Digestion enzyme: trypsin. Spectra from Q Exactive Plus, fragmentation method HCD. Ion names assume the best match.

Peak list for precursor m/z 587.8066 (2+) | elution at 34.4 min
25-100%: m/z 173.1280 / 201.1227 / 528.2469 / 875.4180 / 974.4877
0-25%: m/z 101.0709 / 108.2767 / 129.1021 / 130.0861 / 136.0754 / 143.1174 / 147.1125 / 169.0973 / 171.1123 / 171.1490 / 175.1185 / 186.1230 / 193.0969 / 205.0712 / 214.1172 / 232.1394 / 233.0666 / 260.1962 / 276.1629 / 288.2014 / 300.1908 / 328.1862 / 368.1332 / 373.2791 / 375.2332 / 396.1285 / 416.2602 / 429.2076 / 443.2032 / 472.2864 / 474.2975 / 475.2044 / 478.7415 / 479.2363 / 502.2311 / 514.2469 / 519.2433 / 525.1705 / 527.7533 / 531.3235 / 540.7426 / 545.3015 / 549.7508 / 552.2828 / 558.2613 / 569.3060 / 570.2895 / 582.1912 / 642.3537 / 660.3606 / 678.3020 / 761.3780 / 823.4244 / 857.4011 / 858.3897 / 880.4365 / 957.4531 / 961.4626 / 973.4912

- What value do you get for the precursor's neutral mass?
  That works out to 1173.599 Da: (m/z − 1.00728) × 2.

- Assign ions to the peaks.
  173.1280 -> a2+ | 974.4877 -> y8+ | 201.1227 -> b2+ | 875.4180 -> y7+ | 175.1185 -> y1+ | 761.3780 -> y6+ | 545.3015 -> y4+ | 186.1230 -> internal VN-CO | 858.3897 -> y7-NH3+ | 214.1172 -> internal VN | 101.0709 -> imm. Q | 957.4531 -> y8-NH3+ | 478.7415 -> y8-H2O++ | 416.2602 -> y3+ | 429.2076 -> y7-H2O++ | 300.1908 -> b3+ | 857.4011 -> y7-H2O+ | 288.2014 -> y2+ | 479.2363 -> y8-NH3++

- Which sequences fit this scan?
  TVVNTDEQIR
Probability correct: 0.99

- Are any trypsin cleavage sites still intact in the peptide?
  Missed sites: 0.